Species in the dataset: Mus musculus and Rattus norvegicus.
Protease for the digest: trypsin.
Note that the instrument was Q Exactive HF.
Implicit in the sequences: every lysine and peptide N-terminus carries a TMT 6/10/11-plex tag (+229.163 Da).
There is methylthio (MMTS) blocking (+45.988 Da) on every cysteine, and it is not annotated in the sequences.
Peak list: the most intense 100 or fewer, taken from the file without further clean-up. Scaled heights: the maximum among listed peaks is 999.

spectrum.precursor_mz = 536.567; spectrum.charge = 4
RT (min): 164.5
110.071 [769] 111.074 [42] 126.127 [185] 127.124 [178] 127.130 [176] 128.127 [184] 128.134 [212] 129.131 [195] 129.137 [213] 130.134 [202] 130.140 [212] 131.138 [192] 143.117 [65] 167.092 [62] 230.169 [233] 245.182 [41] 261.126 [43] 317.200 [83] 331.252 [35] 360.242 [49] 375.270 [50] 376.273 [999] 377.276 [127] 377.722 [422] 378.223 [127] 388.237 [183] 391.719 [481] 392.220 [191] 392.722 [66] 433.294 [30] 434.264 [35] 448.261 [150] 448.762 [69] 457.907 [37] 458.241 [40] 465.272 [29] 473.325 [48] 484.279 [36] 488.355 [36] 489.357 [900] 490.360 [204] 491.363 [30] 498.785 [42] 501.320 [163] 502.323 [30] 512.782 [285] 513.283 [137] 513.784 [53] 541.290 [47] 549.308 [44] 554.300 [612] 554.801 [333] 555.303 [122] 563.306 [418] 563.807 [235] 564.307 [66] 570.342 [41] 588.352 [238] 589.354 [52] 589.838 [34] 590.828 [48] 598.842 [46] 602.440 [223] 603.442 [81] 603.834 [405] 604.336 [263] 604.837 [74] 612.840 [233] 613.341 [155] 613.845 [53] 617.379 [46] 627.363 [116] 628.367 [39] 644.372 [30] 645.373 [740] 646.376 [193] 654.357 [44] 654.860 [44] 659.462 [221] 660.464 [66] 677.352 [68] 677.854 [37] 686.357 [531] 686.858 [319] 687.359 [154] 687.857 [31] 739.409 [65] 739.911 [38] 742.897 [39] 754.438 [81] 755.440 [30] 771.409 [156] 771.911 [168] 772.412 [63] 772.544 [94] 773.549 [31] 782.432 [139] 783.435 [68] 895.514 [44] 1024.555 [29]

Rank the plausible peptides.
SALSGHLETVM(ox)LGLLK - secure, 99%

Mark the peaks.
110.071: Imm-H
111.074: Imm-H isotope
126.127: reporter
127.124: reporter
127.130: reporter
128.127: reporter
128.134: reporter
129.131: reporter
129.137: reporter
130.134: reporter
130.140: reporter
131.138: reporter
230.169: intact tag
245.182: y2++
261.126: internal M(ox)L
317.200: b1
360.242: a2
376.273: y1
377.276: y1 isotope
388.237: b2
391.719: b6++
392.220: b6++ isotope
392.722: b6++ 2nd isotope
448.261: b7++
448.762: b7++ isotope
473.325: a3
489.357: y2
490.360: y2 isotope
491.363: y2 2nd isotope
501.320: b3
502.323: b3 isotope
512.782: b8++
513.283: b8++ isotope
513.784: b8++ 2nd isotope
554.300: b9-H2O++
554.801: b9-H2O++ isotope
555.303: b9-H2O++ 2nd isotope
563.306: b9++
563.807: b9++ isotope
564.307: b9++ 2nd isotope
570.342: b4-H2O
588.352: b4
589.354: b4 isotope
602.440: y3
603.442: y3 isotope
603.834: b10-H2O++
604.336: b10-H2O++ isotope
604.837: b10-H2O++ 2nd isotope
612.840: b10++
613.341: b10++ isotope
613.845: b10++ 2nd isotope
617.379: a5
627.363: b5-H2O
628.367: b5-H2O isotope
645.373: b5
646.376: b5 isotope
659.462: y4
660.464: y4 isotope
677.352: b11-H2O++
677.854: b11-H2O++ isotope
686.357: b11++
686.858: b11++ isotope
687.359: b11++ 2nd isotope
687.857: b11++ 3rd isotope
742.897: b12++
754.438: a6
755.440: a6 isotope
771.409: b13++
771.911: b13++ isotope
772.412: b13++ 2nd isotope
772.544: y5
773.549: y5 isotope
782.432: b6
783.435: b6 isotope
895.514: b7
1024.555: b8

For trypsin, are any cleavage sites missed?
None.

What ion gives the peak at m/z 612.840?
The identity of the m/z 612.840 peak is b10++: the first 10 residues (SALSGHLETV), charge 2+.